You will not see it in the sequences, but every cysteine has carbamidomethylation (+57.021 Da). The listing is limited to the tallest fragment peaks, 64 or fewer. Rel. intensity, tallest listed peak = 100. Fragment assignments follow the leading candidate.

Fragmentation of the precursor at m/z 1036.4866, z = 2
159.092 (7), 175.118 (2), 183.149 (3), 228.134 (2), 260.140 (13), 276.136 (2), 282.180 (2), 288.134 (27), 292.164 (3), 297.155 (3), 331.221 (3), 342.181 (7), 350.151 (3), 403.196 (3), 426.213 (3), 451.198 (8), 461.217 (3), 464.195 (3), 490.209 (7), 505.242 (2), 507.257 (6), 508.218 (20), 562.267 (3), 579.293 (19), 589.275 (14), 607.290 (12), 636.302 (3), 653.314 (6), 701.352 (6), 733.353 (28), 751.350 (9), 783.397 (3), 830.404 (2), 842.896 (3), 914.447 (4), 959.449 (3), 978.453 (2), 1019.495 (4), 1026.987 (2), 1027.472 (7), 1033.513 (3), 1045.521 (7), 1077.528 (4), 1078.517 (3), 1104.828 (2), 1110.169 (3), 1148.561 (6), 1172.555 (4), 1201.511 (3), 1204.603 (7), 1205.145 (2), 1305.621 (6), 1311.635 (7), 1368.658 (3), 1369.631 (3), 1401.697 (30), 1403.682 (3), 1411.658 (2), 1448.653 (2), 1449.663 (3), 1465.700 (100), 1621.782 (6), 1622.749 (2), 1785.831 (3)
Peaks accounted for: {"507.26": "y4+", "636.30": "y5+", "1077.53": "y9+", "1148.56": "y10+", "1311.64": "y11+", "1368.66": "y12+", "1465.70": "y13+", "733.35": "y13++", "1621.78": "y15+", "288.13": "b2+", "451.20": "b3+", "508.22": "b4+", "607.29": "b5+", "276.14": "y2-H2O+", "1401.70": "y13-CH4SO+", "1448.65": "y13-NH3+", "701.35": "y13-CH4SO++", "490.21": "b4-H2O+", "589.28": "b5-H2O+", "260.14": "a2+", "579.29": "a5+", "350.15": "internal WY", "159.09": "immonium W", "1449.66": "y13-NH3+ isotope"}
Interpretation: TWYGVPGYAAEQLENVM[+15.9949]K
Confidence in the match: 0.90
Mods: oxidation on M17
Calculated mass: 2070.9721 Da
Backbone bonds with an ion: 10 of 17
Protein's organism: Homo sapiens
Order taken from the database: T1-W2, A10-L13, N15-K18

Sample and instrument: The sample was sourced from Homo sapiens. Experimental condition: strain: U2OS; treatment: hydroxyurea; time: 24 h; extract: His10-SUMO-2 conjugate purification (denaturing). Digestion protease: trypsin. Fragmentation type: HCD.